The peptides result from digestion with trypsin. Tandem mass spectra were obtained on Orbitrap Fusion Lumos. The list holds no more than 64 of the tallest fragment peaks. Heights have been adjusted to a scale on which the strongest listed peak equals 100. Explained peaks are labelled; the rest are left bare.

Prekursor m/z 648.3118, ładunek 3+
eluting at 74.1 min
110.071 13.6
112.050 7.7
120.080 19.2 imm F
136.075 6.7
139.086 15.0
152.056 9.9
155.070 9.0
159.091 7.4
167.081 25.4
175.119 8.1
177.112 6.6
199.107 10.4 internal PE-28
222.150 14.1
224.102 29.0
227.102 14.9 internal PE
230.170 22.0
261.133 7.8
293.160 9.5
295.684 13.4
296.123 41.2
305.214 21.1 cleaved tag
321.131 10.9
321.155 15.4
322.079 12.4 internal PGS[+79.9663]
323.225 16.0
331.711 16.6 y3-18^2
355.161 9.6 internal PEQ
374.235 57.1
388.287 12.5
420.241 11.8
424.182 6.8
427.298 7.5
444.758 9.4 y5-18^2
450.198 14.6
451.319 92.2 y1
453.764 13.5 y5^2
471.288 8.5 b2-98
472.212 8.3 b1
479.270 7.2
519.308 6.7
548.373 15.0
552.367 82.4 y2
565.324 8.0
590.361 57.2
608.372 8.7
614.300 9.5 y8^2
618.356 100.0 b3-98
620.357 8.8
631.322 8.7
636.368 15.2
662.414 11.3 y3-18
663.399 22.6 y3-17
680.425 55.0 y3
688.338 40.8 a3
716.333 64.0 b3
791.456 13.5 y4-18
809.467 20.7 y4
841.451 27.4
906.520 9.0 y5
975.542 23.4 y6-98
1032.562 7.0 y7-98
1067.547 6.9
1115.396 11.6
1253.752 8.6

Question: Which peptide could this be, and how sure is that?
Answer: [+304.2071]-S[+79.9663]PFPGS[+79.9663]PEQTK[+304.2071] [confident]

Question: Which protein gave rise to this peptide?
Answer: tRNA (guanine-N(7)-)-methyltransferase non-catalytic subunit WDR4 (Wdr4, Q9EP82), residues 392 to 402.

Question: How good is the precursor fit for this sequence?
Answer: Calc. m/z 648.3118, error 0.0 ppm.